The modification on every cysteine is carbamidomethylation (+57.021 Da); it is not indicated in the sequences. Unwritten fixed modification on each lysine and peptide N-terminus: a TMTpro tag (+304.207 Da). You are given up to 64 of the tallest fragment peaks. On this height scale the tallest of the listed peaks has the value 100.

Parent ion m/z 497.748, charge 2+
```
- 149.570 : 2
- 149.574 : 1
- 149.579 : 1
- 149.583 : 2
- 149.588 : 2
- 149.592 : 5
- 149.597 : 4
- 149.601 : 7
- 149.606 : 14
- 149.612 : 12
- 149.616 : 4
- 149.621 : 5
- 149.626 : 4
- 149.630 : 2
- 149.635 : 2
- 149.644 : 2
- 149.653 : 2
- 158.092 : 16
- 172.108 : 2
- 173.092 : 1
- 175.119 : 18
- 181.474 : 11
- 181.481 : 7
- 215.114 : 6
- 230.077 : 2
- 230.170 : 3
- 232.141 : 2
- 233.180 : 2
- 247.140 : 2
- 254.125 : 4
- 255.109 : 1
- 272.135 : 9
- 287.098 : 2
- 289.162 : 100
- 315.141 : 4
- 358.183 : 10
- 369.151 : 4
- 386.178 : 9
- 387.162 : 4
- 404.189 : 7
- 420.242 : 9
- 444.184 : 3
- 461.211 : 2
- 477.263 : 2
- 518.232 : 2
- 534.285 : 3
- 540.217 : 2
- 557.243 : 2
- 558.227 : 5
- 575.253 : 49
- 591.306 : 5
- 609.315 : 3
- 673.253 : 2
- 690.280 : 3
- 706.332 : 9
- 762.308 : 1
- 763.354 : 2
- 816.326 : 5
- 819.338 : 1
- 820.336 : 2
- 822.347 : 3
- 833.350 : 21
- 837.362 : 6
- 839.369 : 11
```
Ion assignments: 175.119 is y1 +R, 232.141 is y2 +G, 289.162 is y3 +G, 404.189 is y4 +D, 461.211 is y5 +G, 518.232 is y6 +G, 575.253 is y7 +G, 420.242 is b1 +D, 477.263 is b2 +G, 534.285 is b3 +G, 591.306 is b4 +G, 706.332 is b5 +D, 763.354 is b6 +G, 158.092 is y1-NH3, 215.114 is y2-NH3, 272.135 is y3-NH3, 386.178 is y4-H2O, 387.162 is y4-NH3, 444.184 is y5-NH3, 557.243 is y7-H2O, 558.227 is y7-NH3, 230.077 is GGD internal, 287.098 is GGGD internal
Best hit: DGGGDGGR
Estimated probability: 99%
PTMs: only the fixed ones
Molecular formula: C32[13C]7H64N12[15N]2O16
Theoretical neutral mass: 993.4800 Da
Share of listed intensity explained: 60%
Cleavages seen: 7 of 7
From protein: Threonine--tRNA ligase 1, cytoplasmic (Tars1, Q9D0R2)
Location: 36-43
Species: Mus musculus
Order not fixed by the main ion series: none

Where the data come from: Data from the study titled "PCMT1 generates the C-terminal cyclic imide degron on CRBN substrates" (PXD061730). The study's record names Homo sapiens and Mus musculus. The sample: run type: fraction series; material: hippocampus; tmt channels: wild type and Crbn knockout mice (4 each); fraction: 7. The peptides result from digestion with trypsin. Acquired on Orbitrap Eclipse with HCD.